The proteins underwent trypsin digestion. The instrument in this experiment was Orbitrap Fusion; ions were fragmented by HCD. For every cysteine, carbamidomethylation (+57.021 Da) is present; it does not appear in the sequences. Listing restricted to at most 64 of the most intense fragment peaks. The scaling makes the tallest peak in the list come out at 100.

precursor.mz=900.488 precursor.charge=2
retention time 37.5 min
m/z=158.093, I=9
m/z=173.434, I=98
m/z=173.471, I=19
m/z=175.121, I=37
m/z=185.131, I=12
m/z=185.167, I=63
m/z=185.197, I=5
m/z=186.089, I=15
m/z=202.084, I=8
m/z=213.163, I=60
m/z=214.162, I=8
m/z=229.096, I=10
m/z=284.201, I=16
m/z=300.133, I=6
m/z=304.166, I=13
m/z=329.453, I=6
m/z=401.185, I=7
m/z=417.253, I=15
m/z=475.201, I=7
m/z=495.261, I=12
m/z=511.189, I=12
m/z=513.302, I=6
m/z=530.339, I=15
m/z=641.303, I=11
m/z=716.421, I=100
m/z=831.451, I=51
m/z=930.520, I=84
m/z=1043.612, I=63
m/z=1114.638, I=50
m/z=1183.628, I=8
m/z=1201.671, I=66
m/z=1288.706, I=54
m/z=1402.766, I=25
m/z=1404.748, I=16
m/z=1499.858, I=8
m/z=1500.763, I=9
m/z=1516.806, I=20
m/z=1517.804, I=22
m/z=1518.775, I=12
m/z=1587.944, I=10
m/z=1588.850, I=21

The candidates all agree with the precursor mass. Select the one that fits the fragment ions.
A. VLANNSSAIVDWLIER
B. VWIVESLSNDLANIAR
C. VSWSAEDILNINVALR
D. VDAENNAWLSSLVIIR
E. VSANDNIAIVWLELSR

A
The counts of b and y ions that match are 12 for A, 1 for B, 1 for C, 1 for D and 2 for E.

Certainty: 99%
Ions assigned: y(1) = 175.12; y(2) = 304.17; y(3) = 417.25; y(4) = 530.34; y(5) = 716.42; y(6) = 831.45; y(7) = 930.52; y(8) = 1043.61; y(9) = 1114.64; y(10) = 1201.67; y(11) = 1288.71; y(12) = 1402.77; y(13) = 1516.81; b(2) = 213.16; b(3) = 284.20; y(1)-NH3 = 158.09; b(5)-NH3 = 495.26; a(2) = 185.17; internal LA = 185.13; internal AN = 186.09; internal NS = 202.08; internal NN = 229.10; internal ANN = 300.13; internal VDW = 401.19; y(13) 13C = 1517.80